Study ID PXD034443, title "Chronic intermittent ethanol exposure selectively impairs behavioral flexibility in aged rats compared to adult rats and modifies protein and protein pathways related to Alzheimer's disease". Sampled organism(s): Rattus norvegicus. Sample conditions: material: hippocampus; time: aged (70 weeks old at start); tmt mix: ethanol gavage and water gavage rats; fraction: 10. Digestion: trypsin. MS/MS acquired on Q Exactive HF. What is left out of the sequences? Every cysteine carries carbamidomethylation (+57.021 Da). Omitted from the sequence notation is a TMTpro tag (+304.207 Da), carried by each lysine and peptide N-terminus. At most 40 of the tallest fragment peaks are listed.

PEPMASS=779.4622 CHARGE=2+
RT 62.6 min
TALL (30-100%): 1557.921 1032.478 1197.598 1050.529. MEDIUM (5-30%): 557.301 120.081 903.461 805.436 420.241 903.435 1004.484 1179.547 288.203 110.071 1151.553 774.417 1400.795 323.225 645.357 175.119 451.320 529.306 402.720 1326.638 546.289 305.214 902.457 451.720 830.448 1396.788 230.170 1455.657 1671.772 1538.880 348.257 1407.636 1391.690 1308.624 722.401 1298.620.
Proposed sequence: EILQTMSK
Confidence: 60%
Close rivals: other 40%
Precursor neutral mass: 1556.910 Da
Annotation: {"451.320": "y1", "1557.921": "p", "305.214": "cleaved tag"}